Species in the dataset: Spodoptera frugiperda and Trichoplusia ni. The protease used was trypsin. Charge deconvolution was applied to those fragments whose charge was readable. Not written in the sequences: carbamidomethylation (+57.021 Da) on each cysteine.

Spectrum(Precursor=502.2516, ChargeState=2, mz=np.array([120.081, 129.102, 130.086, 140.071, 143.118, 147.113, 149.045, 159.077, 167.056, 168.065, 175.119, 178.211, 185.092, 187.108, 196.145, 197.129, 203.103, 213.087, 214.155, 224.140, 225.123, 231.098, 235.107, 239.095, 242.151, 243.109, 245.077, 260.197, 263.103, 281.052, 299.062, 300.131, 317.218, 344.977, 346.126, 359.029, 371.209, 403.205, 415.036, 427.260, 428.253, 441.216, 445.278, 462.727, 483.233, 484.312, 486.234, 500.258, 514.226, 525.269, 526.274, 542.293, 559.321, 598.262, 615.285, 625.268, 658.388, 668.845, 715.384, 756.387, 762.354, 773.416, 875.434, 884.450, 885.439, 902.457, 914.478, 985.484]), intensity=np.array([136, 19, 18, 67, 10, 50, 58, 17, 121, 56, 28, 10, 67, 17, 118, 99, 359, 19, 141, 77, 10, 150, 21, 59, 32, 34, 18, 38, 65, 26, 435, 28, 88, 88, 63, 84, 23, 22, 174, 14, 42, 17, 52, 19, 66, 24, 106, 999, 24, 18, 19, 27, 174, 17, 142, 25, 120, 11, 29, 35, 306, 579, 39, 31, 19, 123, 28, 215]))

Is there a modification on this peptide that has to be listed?
Nope.

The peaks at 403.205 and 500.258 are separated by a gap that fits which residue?
The gap amounts to 97.053; the matching residue is proline (P) at residue mass 97.053.

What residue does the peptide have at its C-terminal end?
R = arginine.

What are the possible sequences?
QLFDPNNR
ID confidence: firm
Other possibilities: none in contention

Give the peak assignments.
Imm-F = 120.081, y1 = 175.119, a2 = 214.155, b2-H2O = 224.140, b2-NH3 = 225.123, b2 = 242.151, b3-H2O = 371.209, y3 = 403.205, y4-NH3 = 483.233, b4-H2O = 486.234, y4 = 500.258, y5-NH3 = 598.262, y5 = 615.285, y6 = 762.354, y7 = 875.434